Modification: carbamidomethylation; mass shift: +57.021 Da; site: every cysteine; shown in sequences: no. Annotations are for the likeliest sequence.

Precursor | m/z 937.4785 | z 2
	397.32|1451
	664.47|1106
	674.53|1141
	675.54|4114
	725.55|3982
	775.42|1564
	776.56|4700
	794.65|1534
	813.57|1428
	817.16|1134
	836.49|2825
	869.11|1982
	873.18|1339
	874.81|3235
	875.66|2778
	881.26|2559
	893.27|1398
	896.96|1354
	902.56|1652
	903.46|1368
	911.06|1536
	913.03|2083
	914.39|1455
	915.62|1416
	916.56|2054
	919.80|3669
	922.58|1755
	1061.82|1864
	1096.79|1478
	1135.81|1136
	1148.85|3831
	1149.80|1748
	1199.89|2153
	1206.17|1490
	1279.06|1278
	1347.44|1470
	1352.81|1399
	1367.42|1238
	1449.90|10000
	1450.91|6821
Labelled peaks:
y6: 675.54
y7 +T: 776.56
y8 +V: 875.66
y9 +W: 1061.82
y10 +S: 1148.85
y12 +GF: 1352.81
y13 +P: 1449.90
y13++: 725.55
y16++ +PDV: 881.26
b8: 813.57
b11 +WVT: 1199.89
y10 iso1: 1149.80
y13 iso1: 1450.91
Match: IPDVPGFSWVTPCISAK
Reliability: medium
Other possibilities: IPDVPGFSWVTPCLSAK (very low)
The sequence fits with Ile and with Leu.
Neutral mass: 1872.942 Da

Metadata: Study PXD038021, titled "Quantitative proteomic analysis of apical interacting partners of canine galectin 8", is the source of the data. Sample organism: Canis lupus familiaris. Sample conditions: treatment: GST-galectin 8 pull-down; extract: apical biotinylation and two-step affinity purification. The peptides come from proteins digested with trypsin. The spectra come from LTQ Orbitrap Elite, and fragmentation was by CID. Expect fragment mass errors of up to 0.5 m/z.